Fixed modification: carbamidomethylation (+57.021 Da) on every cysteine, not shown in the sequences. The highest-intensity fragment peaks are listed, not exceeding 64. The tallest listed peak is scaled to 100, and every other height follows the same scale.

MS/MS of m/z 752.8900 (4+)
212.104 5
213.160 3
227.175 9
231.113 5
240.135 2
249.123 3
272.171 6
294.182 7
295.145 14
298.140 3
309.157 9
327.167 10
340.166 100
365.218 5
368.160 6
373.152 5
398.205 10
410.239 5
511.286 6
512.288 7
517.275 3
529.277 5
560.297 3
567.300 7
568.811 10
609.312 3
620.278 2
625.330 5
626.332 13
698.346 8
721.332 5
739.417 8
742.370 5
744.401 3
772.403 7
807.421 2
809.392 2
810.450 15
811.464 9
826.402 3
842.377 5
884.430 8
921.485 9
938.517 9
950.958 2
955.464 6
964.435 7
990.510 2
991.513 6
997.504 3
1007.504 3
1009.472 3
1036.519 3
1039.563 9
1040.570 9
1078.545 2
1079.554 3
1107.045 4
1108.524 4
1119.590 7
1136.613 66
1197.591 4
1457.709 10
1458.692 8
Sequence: FSFWRGNLAN[+0.9840]VIRYFPTQALNFAFK
Probability: 60%
Other contenders: FSFWRGNLANVIRYFPTQALNFAFK via the M+1 peak - 20%; FSFWRGN[+0.9840]LANVIRYFPTQALNFAFK - 5%
Protein: ADP/ATP translocase 4 (SLC25A31, Q9H0C2)
Position in protein: 80-104
Organism: Homo sapiens
Neutral mass: 3007.531 Da
Peaks accounted for (first sequence):
ion	m/z
y2	294.182
PTQ-H2O internal	309.157
PTQ internal	327.167
y3	365.218
PTQA internal	398.205
y9-H2O++	511.286
y4	512.288
y10-NH3++	560.297
y10++	568.811
y5-NH3	609.312
PTQALN internal	625.330
y5	626.332
y6	739.417
y7	810.450
y8-NH3	921.485
y8	938.517
b8-H2O	990.510
y9	1039.563
y9 M+1	1040.570
b9	1079.554
y10-NH3	1119.590
y10	1136.613

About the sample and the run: The sample material stems from Homo sapiens. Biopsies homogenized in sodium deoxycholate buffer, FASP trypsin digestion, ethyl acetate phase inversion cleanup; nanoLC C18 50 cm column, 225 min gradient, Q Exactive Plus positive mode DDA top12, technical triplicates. Experimental condition: material: colon mucosa biopsy (sigmoid); clinical group: ulcerative colitis (non-inflamed tissue); method: nanoLC C18, Q Exactive Plus, positive DDA, label-free. Fragment ions were generated by HCD.